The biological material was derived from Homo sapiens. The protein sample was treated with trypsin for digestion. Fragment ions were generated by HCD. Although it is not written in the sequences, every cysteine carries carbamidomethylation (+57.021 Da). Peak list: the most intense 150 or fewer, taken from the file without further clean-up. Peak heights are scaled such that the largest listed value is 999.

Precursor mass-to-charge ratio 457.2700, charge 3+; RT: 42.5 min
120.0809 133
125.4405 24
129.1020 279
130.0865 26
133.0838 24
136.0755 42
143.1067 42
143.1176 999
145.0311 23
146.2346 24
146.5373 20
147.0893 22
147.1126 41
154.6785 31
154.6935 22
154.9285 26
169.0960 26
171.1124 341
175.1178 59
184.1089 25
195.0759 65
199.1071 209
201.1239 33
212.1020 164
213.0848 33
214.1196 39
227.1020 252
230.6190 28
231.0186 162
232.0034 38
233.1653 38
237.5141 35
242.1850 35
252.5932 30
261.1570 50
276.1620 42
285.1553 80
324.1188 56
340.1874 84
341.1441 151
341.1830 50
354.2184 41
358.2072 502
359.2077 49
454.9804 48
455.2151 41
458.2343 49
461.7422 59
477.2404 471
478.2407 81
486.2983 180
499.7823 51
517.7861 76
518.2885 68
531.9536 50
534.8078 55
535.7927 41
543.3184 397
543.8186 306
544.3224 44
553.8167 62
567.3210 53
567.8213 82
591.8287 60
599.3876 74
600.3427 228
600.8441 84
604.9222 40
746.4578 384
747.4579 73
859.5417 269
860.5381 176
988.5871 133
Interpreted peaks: 147.1126: y1 +K | 261.1570: y2 +N | 358.2072: y3 +P | 486.2983: y4 +K | 599.3876: y5 +I | 746.4578: y6 +F | 859.5417: y7 +L | 988.5871: y8 +E | 543.3184: y9 2+ +P | 600.3427: y10 2+ +N | 171.1124: b2 +AV | 285.1553: b3 +N | 129.1020: y1-H2O | 130.0865: y1-NH3 | 341.1830: y3-NH3 | 534.8078: y9-NH3 2+ | 591.8287: y10-NH3 2+ | 143.1176: a2 | 184.1089: int NP-CO | 199.1071: int PE-CO | 212.1020: int NP | 214.1196: int VN | 227.1020: int PE | 242.1850: int IK | 340.1874: int PEL | 341.1441: int NPE | 120.0809: imm(F) | 359.2077: y3 isotope | 543.8186: y9 2+ isotope | 544.3224: y9 2+ 2nd isotope | 600.8441: y10 2+ isotope | 747.4579: y6 isotope | 860.5381: y7 isotope
Proposed sequence: AVNPELFIKPNK (prob. 0.90)
Error: +8.5 ppm
Explained intensity: 73%
Species: Homo sapiens
Observed mass: 1368.788 Da